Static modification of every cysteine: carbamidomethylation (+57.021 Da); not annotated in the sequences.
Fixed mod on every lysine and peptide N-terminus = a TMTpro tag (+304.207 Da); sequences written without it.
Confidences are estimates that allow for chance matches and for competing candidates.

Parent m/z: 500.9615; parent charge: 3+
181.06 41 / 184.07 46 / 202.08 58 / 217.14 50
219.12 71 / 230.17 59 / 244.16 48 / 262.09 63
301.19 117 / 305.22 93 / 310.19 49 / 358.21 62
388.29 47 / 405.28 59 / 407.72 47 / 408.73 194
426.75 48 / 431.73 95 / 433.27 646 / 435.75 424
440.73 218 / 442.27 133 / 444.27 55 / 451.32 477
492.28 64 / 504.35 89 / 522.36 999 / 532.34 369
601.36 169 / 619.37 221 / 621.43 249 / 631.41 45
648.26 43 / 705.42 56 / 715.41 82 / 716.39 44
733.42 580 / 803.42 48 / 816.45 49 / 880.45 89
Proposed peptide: QVSNM(ox)VAK
Confidence: very strong, 99%
Theoretical neutral mass: 1499.8627 Da; Mass error: -0.0 ppm; Explained intensity: 69%; Observed mass: 1499.863 Da; Order taken from the database: none
Peak identities: 184.07 SN-H2O internal; 202.08 SN internal; 262.09 NM(ox) internal; 305.22 cleaved tag; 405.28 a(1); 433.27 b(1); 451.32 y(1); 504.35 a(2); 522.36 y(2); 532.34 b(2); 601.36 b(3)-H2O; 619.37 b(3); 621.43 y(3); 705.42 a(4); 715.41 b(4)-H2O; 716.39 b(4)-NH3; 733.42 b(4); 816.45 b(5)-CH4SO; 880.45 b(5)

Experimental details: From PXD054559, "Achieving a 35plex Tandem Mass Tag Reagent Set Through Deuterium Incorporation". The sample was obtained from Homo sapiens. Recorded for this sample: material: cells. Proteolysis: trypsin. Tandem mass spectra were obtained by HCD.